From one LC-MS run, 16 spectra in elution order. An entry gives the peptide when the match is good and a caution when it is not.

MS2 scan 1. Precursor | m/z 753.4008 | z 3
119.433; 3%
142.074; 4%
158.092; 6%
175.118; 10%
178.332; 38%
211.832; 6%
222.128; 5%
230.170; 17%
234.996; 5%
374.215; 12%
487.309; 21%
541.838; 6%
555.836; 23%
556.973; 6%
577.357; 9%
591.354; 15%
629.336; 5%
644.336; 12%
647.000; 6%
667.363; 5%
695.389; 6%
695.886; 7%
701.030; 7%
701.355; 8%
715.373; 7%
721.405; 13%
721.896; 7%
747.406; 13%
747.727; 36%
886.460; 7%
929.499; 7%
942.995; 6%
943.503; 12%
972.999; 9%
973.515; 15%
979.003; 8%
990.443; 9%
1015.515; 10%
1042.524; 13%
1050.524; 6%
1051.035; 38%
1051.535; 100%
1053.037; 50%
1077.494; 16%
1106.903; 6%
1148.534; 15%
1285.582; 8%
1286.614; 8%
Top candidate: (+229.16)-KEK(+229.16)EHASGSGAQSEAAGR (confidence 70%); or K(+229.16)EK(+229.16)EHASGSGAQSEAAGR (confidence 20%)
Organism: Homo sapiens
Neutral mass: 2257.181 Da
Annotated peaks, assuming the first:
y_1-NH3+ 158.092
y_1+ 175.118
tag ion 230.170
y_4+ 374.215
b_2+ 487.309
b_5++ 555.836
b_6++ 591.354
precursor-H2O+++ 747.406
precursor-NH3+++ 747.727
y_16++ 886.460
b_14++ 942.995
b_14++ iso1 943.503
y_11+ 990.443
b_17++ 1042.524
y_12+ 1077.494
y_13+ 1148.534
y_14+ 1285.582

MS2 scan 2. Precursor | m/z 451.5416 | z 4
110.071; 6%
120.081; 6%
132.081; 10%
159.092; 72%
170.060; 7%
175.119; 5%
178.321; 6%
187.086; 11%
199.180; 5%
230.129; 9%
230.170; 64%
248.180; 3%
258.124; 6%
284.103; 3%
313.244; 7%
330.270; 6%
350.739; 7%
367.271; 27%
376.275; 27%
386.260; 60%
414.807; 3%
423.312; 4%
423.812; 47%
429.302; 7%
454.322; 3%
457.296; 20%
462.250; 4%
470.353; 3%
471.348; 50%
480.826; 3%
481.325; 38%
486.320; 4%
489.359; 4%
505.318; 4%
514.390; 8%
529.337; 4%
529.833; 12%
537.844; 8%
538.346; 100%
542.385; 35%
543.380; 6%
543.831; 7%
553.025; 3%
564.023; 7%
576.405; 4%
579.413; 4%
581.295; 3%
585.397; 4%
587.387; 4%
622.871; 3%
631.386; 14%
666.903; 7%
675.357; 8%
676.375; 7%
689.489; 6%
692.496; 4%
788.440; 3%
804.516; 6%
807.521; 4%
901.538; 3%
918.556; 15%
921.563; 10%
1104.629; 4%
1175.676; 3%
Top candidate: LK(+229.16)AWNDIK(+229.16)K(+229.16) (confidence 99%)
Intensity explained: 64%
Backbone bonds with an ion: 8 of 8
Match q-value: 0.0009
Organism: Homo sapiens
Neutral mass: 1802.137 Da
Annotated peaks:
imm. W 159.092
AW-CO internal 230.129
tag ion 230.170
AW internal 258.124
y_2++ 367.271
y_1+ 376.275
y_3++ 423.812
K(+229.16)A internal 429.302
b_2-NH3+ 454.322
b_2+ 471.348
y_4++ 481.325
a_3+ 514.390
y_5-H2O++ 529.337
y_5-NH3++ 529.833
y_5++ 538.346
b_3+ 542.385
y_8+++ 564.023
y_6-NH3++ 622.871
y_6++ 631.386
y_7++ 666.903

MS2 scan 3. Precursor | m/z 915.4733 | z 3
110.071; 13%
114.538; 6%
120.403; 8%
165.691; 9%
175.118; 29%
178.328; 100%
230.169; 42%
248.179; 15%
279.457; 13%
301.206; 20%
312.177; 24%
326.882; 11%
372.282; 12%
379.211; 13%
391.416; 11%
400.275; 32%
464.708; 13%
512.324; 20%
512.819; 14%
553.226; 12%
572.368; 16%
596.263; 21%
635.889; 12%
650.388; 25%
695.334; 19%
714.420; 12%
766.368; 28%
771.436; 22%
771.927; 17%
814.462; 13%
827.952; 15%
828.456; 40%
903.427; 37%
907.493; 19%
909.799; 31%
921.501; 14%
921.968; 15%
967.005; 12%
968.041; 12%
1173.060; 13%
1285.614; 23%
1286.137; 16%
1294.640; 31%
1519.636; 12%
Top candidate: (+229.16)-AVHK(+229.16)EFQQNNWHAVGC(+57.02)GFR via the M+1 peak (confidence 90%); or (+229.16)-AVHK(+229.16)EFQ(+0.98)QNNWHAVGC(+57.02)GFR (confidence 5%)
Intensity explained: 41%
Backbone bonds with an ion: 10 of 18
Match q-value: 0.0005
Organism: Homo sapiens
Neutral mass: 2743.398 Da (M+1 peak)
Annotated peaks, assuming the first:
imm. H 110.071
y_1+ 175.118
tag ion 230.169
b_1+ 301.206
a_2+ 372.282
y_3+ 379.211
b_2+ 400.275
b_5++ 512.324
y_5+ 596.263
y_6+ 695.334
y_7+ 766.368
HK(+229.16)EF internal 771.436
b_10++ 827.952
b_10++ iso1 828.456
y_8+ 903.427

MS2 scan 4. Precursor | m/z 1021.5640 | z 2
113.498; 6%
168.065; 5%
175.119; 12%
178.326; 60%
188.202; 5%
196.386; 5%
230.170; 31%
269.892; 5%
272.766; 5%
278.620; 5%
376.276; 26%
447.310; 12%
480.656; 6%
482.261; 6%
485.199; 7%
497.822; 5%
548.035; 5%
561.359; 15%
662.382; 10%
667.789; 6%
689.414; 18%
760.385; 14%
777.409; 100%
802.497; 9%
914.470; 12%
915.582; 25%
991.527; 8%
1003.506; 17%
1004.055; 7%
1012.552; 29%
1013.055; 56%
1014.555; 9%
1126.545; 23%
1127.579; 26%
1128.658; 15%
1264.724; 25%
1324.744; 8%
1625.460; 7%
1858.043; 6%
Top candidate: (+229.16)-FREDHPDLIQNAK(+229.16) via the M+1 peak (confidence 99%)
Intensity explained: 62%
Backbone bonds with an ion: 9 of 12
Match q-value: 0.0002
Organism: Homo sapiens
Neutral mass: 2041.113 Da (M+1 peak)
Annotated peaks:
tag ion 230.170
y_1+ 376.276
y_2+ 447.310
y_3+ 561.359
b_3+ 662.382
y_4+ 689.414
b_4-NH3+ 760.385
b_4+ 777.409
y_5+ 802.497
b_5+ 914.470
y_6+ 915.582
precursor-NH3++ 1012.552
precursor-NH3++ iso1 1013.055
b_7+ 1126.545
y_9+ 1264.724

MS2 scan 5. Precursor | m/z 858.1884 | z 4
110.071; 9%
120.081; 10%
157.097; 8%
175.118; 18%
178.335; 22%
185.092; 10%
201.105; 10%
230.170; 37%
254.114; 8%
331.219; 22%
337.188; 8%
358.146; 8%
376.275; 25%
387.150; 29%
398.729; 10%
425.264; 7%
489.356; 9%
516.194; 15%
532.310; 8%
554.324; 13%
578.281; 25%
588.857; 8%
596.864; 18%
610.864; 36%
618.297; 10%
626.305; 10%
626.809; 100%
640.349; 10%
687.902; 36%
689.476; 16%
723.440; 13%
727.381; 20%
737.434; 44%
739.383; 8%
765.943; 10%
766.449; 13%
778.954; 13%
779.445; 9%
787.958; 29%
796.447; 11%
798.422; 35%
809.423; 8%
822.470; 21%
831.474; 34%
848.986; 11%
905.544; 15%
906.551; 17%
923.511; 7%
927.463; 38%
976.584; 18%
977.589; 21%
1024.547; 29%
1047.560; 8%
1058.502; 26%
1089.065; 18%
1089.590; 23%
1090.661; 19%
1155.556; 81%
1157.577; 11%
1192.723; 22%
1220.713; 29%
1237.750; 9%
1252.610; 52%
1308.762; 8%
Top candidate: (+229.16)-TPPRDLPTIPGVTSPSSDEPPMEASQSHLR via the M+1 peak (confidence 99%)
Intensity explained: 72%
Backbone bonds with an ion: 19 of 29
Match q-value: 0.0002
Organism: Homo sapiens
Neutral mass: 3428.724 Da (M+1 peak)
Annotated peaks:
imm. H 110.071
GV internal 157.097
y_1+ 175.118
SP internal 185.092
tag ion 230.170
b_1+ 331.219
PME internal 358.146
PSSD internal 387.150
b_5++ 398.729
y_3+ 425.264
PSSDE internal 516.194
b_8++ 554.324
y_10++ 578.281
b_9++ 610.864
y_11-NH3++ 618.297
y_11++ 626.809
y_5+ 640.349
b_11++ 687.902
y_6+ 727.381
b_12++ 737.434
b_13-H2O++ 778.954
b_13-NH3++ 779.445
b_13++ 787.958
b_5+ 796.447
y_7+ 798.422
b_14-H2O++ 822.470
b_14++ 831.474
b_16++ 923.511
y_8+ 927.463
b_18++ 1024.547
y_9+ 1058.502
b_19++ 1089.065
y_10+ 1155.556
a_9+ 1192.723
b_9+ 1220.713
y_11+ 1252.610

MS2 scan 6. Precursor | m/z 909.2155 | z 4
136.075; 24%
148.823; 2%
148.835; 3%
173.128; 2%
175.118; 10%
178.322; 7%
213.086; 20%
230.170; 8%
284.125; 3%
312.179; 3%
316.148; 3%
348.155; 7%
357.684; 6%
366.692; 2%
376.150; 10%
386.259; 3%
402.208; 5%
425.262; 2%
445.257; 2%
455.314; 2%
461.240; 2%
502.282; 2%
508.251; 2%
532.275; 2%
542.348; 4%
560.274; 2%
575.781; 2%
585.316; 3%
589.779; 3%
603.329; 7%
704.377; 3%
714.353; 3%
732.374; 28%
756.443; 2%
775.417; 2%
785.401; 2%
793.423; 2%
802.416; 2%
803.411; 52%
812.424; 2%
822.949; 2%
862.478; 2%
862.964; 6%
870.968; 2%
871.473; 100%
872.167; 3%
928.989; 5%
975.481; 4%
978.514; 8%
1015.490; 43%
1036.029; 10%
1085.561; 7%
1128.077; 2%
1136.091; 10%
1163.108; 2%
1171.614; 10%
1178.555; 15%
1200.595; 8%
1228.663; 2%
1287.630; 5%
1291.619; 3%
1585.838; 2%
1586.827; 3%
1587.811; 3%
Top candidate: (+229.16)-NTGTEAPDYLATVDVDPK(+229.16)SPQYC(+57.02)QVIHR via the M+1 peak (confidence 99%)
Intensity explained: 85%
Backbone bonds with an ion: 22 of 27
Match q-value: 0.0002
Organism: Homo sapiens
Neutral mass: 3632.833 Da (M+1 peak)
Annotated peaks:
imm. Y 136.075
y_1+ 175.118
PD internal 213.086
tag ion 230.170
APD internal 284.125
y_2+ 312.179
TVD internal 316.148
PDY internal 376.150
y_3+ 425.262
b_2+ 445.257
b_3+ 502.282
PK(+229.16)S internal 542.348
PDYLA internal 560.274
b_4-H2O+ 585.316
b_4+ 603.329
a_5+ 704.377
b_5-H2O+ 714.353
b_5+ 732.374
a_6+ 775.417
b_6-H2O+ 785.401
b_6+ 803.411
y_6+ 812.424
y_11++ 822.949
y_12-H2O++ 862.478
y_12-NH3++ 862.964
y_12++ 871.473
y_13++ 928.989
y_7+ 975.481
y_14++ 978.514
b_8+ 1015.490
y_15++ 1036.029
y_16++ 1085.561
y_17++ 1136.091
y_18-NH3++ 1163.108
y_18++ 1171.614
b_9+ 1178.555
y_9+ 1200.595
y_10+ 1287.630
b_10+ 1291.619

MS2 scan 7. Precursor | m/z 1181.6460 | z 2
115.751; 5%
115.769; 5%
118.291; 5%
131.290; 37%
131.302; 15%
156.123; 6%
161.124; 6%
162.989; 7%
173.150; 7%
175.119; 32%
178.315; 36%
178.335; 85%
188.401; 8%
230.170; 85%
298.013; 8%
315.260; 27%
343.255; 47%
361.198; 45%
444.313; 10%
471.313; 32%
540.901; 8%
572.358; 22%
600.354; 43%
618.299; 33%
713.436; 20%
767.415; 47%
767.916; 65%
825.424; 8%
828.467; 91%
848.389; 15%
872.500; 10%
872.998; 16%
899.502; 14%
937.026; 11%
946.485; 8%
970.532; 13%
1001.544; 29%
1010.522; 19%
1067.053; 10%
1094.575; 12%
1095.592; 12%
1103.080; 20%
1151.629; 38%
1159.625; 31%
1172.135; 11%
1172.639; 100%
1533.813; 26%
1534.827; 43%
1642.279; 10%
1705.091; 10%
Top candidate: (+229.16)-LQELDAASK(+229.16)VTEQEWR via the M+1 peak (confidence 99%)
Intensity explained: 64%
Backbone bonds with an ion: 11 of 15
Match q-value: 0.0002
Organism: Homo sapiens
Neutral mass: 2361.277 Da (M+1 peak)
Annotated peaks:
y_1+ 175.119
tag ion 230.170
a_1+ 315.260
b_1+ 343.255
y_2+ 361.198
b_2+ 471.313
a_3+ 572.358
b_3+ 600.354
y_4+ 618.299
b_4+ 713.436
y_11++ 767.415
y_11++ iso1 767.916
b_5+ 828.467
y_6+ 848.389
b_12++ 872.500
b_12++ iso1 872.998
b_6+ 899.502
b_7+ 970.532
precursor-H2O++ 1172.135
precursor-NH3++ 1172.639
y_11+ 1533.813
y_11+ iso1 1534.827

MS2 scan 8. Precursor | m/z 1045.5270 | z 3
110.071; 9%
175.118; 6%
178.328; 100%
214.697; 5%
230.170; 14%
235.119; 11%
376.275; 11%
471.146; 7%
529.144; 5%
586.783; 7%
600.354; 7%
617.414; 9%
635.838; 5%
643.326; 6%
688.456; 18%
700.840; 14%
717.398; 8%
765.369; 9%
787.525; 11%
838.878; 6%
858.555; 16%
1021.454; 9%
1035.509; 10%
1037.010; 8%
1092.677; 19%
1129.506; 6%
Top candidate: (+229.16)-AALDC(+57.02)STSHLDEFYSDPHAVAGALK(+229.16) via the M+1 peak (confidence 99%)
Intensity explained: 57%
Backbone bonds with an ion: 13 of 24
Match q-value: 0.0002
Organism: Homo sapiens
Neutral mass: 3133.559 Da (M+1 peak)
Annotated peaks:
imm. H 110.071
tag ion 230.170
PH internal 235.119
y_1+ 376.275
b_9++ 586.783
b_4+ 600.354
y_4+ 617.414
b_10++ 643.326
y_5+ 688.456
b_11++ 700.840
b_12++ 765.369
y_6+ 787.525
b_13++ 838.878
y_7+ 858.555
b_16++ 1021.454
b_8+ 1035.509
y_9+ 1092.677
b_18-H2O++ 1129.506

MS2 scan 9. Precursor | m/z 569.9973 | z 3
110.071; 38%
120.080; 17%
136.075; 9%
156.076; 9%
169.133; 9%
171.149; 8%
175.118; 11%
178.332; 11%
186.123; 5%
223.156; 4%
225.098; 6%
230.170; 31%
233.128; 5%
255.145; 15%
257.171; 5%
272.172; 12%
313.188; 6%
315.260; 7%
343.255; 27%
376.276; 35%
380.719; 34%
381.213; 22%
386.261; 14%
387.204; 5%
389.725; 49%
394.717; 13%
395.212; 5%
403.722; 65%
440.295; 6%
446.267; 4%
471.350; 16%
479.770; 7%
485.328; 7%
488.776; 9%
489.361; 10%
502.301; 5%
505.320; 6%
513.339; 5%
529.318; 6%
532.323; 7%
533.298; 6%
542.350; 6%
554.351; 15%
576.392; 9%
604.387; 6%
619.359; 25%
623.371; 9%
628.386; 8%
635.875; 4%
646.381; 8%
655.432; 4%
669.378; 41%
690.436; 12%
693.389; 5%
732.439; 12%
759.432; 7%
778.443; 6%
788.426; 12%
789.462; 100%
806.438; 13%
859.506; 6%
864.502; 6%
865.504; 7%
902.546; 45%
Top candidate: (+229.16)-LPNN(+0.98)HIGISFIPR (confidence 98%)
Intensity explained: 57%
Backbone bonds with an ion: 10 of 12
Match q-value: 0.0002
Organism: Homo sapiens
Neutral mass: 1706.970 Da
Annotated peaks:
imm. H 110.071
imm. F 120.080
y_1+ 175.118
tag ion 230.170
y_2-NH3+ 255.145
y_2+ 272.172
a_1+ 315.260
b_1+ 343.255
b_5-H2O++ 394.717
b_5-NH3++ 395.212
b_5++ 403.722
b_7-H2O++ 479.770
b_7++ 488.776
y_4+ 532.323
b_3+ 554.351
y_5+ 619.359
b_4+ 669.378
y_6+ 732.439
a_5+ 778.443
b_5-H2O+ 788.426
y_7+ 789.462
b_5+ 806.438
y_8+ 902.546

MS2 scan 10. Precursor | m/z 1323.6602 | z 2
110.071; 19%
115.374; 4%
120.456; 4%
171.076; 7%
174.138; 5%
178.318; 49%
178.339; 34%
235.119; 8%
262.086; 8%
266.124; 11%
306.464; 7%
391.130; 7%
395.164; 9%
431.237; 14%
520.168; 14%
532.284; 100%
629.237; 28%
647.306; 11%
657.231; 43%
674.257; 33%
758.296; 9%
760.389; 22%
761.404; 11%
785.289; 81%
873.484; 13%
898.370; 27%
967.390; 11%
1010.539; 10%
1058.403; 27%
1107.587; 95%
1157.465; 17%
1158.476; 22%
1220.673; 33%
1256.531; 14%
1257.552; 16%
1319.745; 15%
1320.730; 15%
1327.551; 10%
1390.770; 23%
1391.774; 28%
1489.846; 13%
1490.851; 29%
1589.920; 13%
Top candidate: TC(+57.02)EEHQLC(+57.02)VVAVLPHILDTGAAGR (confidence 99%)
Intensity explained: 73%
Backbone bonds with an ion: 18 of 23
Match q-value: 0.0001
Organism: Homo sapiens
Neutral mass: 2645.306 Da
Annotated peaks:
imm. H 110.071
PH internal 235.119
b_2+ 262.086
HQ internal 266.124
b_3+ 391.130
EHQ internal 395.164
y_5+ 431.237
b_4+ 520.168
y_6+ 532.284
a_5+ 629.237
y_7+ 647.306
b_5+ 657.231
y_8+ 760.389
b_6+ 785.289
y_9+ 873.484
b_7+ 898.370
y_10+ 1010.539
b_8+ 1058.403
y_11+ 1107.587
b_9+ 1157.465
b_9+ iso1 1158.476
y_12+ 1220.673
b_10+ 1256.531
y_13+ 1319.745
y_14+ 1390.770
y_14+ iso1 1391.774
y_15+ 1489.846

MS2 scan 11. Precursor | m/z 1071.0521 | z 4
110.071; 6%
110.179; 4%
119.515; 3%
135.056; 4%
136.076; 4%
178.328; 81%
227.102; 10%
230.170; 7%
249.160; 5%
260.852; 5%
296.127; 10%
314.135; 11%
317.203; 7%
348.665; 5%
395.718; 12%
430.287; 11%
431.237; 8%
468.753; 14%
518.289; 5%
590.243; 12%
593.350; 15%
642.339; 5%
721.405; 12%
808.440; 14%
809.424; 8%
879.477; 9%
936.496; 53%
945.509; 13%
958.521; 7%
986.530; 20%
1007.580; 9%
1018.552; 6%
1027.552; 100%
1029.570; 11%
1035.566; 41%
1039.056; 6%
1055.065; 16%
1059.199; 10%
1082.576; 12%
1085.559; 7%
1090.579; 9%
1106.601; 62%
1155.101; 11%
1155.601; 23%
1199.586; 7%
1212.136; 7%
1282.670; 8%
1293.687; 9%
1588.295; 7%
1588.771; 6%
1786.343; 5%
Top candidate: (+229.16)-SLYQSAGVAPESFEYIEAHGTGTK(+229.16)VGDPQELNGITR via the M+1 peak (confidence 90%)
Intensity explained: 62%
Backbone bonds with an ion: 15 of 35
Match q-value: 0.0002
Organism: Homo sapiens
Neutral mass: 4280.179 Da (M+1 peak)
Annotated peaks:
imm. H 110.071
imm. Y 136.076
PE internal 227.102
tag ion 230.170
PES internal 314.135
b_1+ 317.203
b_2+ 430.287
PESFE internal 590.243
b_3+ 593.350
b_4+ 721.405
b_5+ 808.440
b_6+ 879.477
b_7+ 936.496
y_17++ 986.530
b_8-NH3+ 1018.552
y_9+ 1027.552
b_8+ 1035.566
y_18++ 1055.065
y_19++ 1090.579
b_9+ 1106.601
y_20++ 1155.101
y_20++ iso1 1155.601
y_11+ 1199.586

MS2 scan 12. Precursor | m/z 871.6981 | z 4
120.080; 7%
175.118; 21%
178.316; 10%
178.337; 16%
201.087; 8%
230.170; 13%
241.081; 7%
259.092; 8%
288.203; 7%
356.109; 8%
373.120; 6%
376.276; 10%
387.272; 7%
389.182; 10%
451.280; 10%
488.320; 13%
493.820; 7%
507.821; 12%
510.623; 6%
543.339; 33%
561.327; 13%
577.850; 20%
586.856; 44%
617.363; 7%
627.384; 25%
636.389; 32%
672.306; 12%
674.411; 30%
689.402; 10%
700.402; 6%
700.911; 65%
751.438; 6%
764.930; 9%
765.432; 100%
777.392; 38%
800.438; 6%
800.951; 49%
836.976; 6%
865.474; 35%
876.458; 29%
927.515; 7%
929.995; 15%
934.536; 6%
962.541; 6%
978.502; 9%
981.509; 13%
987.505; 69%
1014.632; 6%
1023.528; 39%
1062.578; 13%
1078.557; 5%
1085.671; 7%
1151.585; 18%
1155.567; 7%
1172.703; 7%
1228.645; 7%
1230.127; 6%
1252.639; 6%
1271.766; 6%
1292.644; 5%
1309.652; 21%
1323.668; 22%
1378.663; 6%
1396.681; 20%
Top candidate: (+229.16)-K(+229.16)AENIASVEEAEEDLSGTQFVC(+57.02)ETVIR via the M+1 peak (confidence 99%)
Intensity explained: 76%
Backbone bonds with an ion: 23 of 26
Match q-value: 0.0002
Organism: Homo sapiens
Neutral mass: 3482.763 Da (M+1 peak)
Annotated peaks:
imm. F 120.080
y_1+ 175.118
AE internal 201.087
tag ion 230.170
EE-H2O internal 241.081
EE internal 259.092
y_2+ 288.203
y_3+ 387.272
b_4++ 451.280
y_4+ 488.320
b_5++ 507.821
b_6++ 543.339
b_7-H2O++ 577.850
b_7++ 586.856
y_5+ 617.363
b_8-H2O++ 627.384
b_8++ 636.389
b_9++ 700.911
b_10++ 765.432
y_6+ 777.392
b_11++ 800.951
b_12++ 865.474
y_7+ 876.458
b_13++ 929.995
b_14-H2O++ 978.502
b_14++ 987.505
b_5+ 1014.632
y_8+ 1023.528
b_16-H2O++ 1078.557
b_6+ 1085.671
y_9+ 1151.585
b_7+ 1172.703
y_10+ 1252.639
b_8+ 1271.766
y_11-NH3+ 1292.644
y_11+ 1309.652
y_12-H2O+ 1378.663
y_12+ 1396.681

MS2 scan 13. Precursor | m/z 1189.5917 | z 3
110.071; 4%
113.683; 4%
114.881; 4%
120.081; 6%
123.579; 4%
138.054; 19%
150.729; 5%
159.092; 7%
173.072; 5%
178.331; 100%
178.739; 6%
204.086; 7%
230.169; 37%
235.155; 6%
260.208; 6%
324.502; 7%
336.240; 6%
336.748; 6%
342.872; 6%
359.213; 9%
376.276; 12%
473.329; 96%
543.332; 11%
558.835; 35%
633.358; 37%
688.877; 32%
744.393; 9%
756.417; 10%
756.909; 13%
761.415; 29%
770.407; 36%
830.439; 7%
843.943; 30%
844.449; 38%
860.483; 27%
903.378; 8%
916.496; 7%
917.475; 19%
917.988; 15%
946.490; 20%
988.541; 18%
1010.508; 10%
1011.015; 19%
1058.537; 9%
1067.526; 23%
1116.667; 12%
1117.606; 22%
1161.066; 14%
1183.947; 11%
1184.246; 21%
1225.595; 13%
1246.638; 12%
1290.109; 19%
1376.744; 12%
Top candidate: (+229.16)-EALTK(+229.16)DMEYFFGENWEEQVQC(+57.02)PK(+229.16) via the M+1 peak (confidence 98%)
Intensity explained: 60%
Backbone bonds with an ion: 16 of 22
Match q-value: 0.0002
Organism: Homo sapiens
Neutral mass: 3565.753 Da (M+1 peak)
Annotated peaks:
imm. F 120.081
imm. W 159.092
tag ion 230.169
b_1+ 359.213
y_1+ 376.276
y_2+ 473.329
b_3+ 543.332
b_6++ 558.835
y_3+ 633.358
b_8++ 688.877
y_4-NH3+ 744.393
y_4+ 761.415
b_9++ 770.407
b_10++ 843.943
b_10++ iso1 844.449
y_5+ 860.483
b_11++ 917.475
y_6+ 988.541
b_13++ 1010.508
b_13++ iso1 1011.015
b_14++ 1067.526
b_6+ 1116.667
y_8+ 1246.638
b_8+ 1376.744

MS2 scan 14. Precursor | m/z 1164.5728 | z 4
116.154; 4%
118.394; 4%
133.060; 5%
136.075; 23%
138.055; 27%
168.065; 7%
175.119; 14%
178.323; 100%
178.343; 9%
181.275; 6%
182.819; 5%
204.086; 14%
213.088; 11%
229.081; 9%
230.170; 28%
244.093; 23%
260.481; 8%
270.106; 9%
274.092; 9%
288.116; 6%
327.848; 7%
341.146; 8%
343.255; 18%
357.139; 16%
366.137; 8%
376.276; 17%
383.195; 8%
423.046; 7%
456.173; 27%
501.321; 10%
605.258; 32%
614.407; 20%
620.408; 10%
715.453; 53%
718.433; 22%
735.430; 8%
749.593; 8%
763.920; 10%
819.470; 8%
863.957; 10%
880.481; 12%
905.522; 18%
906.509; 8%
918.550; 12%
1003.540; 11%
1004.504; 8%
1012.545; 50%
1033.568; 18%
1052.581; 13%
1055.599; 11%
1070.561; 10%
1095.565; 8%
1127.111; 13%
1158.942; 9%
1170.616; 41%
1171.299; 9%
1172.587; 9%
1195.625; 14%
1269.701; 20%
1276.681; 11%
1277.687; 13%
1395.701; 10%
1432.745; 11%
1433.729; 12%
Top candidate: (+229.16)-LGTITPDGADVYSYDEDDM(+15.99)VLDPSLAEHLSHFGIDMLK(+229.16) via the M+1 peak (confidence 90%)
Intensity explained: 48%
Backbone bonds with an ion: 17 of 37
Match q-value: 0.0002
Organism: Homo sapiens
Neutral mass: 4654.262 Da (M+1 peak)
Annotated peaks:
imm. Y 136.075
tag ion 230.170
DGA internal 244.093
PDG internal 270.106
PDGA internal 341.146
b_1+ 343.255
y_1+ 376.276
PDGAD internal 456.173
b_3+ 501.321
b_4+ 614.407
y_3+ 620.408
b_5+ 715.453
y_4+ 735.430
y_11++ 763.920
y_13++ 863.957
y_6+ 905.522
y_16-H2O++ 1003.540
y_16++ 1012.545
y_7+ 1052.581
b_9+ 1055.599
b_10+ 1170.616
b_11+ 1269.701
y_9+ 1276.681
y_9+ iso1 1277.687
b_12+ 1432.745

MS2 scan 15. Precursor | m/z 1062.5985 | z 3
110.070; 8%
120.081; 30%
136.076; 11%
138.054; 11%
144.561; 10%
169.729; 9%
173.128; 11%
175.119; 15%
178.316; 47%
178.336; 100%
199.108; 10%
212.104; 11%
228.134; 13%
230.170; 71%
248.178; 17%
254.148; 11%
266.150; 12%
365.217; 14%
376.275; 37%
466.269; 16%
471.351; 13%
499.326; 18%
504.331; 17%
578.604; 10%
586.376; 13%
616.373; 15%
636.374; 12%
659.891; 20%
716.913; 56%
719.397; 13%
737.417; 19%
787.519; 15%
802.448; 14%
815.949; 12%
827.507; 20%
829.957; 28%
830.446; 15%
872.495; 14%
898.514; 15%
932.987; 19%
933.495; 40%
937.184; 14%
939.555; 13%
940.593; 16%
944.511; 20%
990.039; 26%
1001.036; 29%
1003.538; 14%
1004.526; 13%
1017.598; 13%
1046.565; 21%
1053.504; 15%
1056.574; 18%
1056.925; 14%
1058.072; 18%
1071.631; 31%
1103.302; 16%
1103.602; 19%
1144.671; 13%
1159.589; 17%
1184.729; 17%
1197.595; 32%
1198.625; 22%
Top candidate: (+229.16)-AEK(+229.16)PLFSSNPELDNLMIQAIQVLR via the M+1 peak (confidence 90%)
Intensity explained: 30%
Backbone bonds with an ion: 10 of 23
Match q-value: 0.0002
Neutral mass: 3184.774 Da (M+1 peak)
Annotated peaks:
imm. F 120.081
y_1+ 175.119
tag ion 230.170
b_5++ 499.326
b_7++ 616.373
b_8++ 659.891
b_9++ 716.913
y_7+ 827.507
b_11++ 829.957
y_8+ 940.593
b_14++ 1001.036
precursor-NH3+++ 1056.574
y_9+ 1071.631
y_10+ 1184.729

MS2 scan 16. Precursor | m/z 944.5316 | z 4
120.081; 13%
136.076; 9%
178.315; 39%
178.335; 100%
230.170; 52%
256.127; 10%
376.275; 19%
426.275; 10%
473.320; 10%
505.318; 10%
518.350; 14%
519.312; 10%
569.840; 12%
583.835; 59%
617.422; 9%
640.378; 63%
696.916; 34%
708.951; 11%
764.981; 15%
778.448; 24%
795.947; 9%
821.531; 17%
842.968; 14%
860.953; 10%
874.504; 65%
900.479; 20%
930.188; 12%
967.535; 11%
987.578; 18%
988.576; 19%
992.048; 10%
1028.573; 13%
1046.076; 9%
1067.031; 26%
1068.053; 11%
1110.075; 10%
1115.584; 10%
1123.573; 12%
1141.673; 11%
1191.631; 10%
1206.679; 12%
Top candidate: (+229.16)-TK(+229.16)YWELIYEDSMDLIAK(+229.16)LPC(+57.02)VAAK(+229.16) via the M+1 peak (confidence 99%)
Intensity explained: 62%
Backbone bonds with an ion: 15 of 23
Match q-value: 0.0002
Organism: Homo sapiens
Neutral mass: 3774.097 Da (M+1 peak)
Annotated peaks:
imm. Y 136.076
tag ion 230.170
y_1+ 376.275
b_3++ 426.275
y_3+ 518.350
b_4++ 519.312
b_5++ 583.835
y_4+ 617.422
b_6++ 640.378
b_7++ 696.916
y_10++ 764.981
b_8++ 778.448
y_11++ 821.531
b_9++ 842.968
y_6+ 874.504
b_10++ 900.479
b_18+++ 967.535
y_7+ 987.578
y_7+ iso1 988.576
b_13++ 1067.031
b_14++ 1123.573
y_17++ 1191.631

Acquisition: The sample was sourced from Homo sapiens. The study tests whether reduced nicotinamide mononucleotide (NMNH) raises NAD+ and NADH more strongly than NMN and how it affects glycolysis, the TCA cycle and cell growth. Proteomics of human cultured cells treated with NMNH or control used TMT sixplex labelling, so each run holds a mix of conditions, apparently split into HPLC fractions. Proteins extracted in 8 M urea, reduced, alkylated, trypsin digested 14 h, TMT sixplex labelled, pooled, desalted, HPLC fractionated; nano-LC-MS/MS on Orbitrap Fusion Lumos in data-dependent acquisition. Conditions of this sample: material: cultured cells. The proteins underwent trypsin digestion. MS instrument: Orbitrap Fusion Lumos | fragmentation: HCD.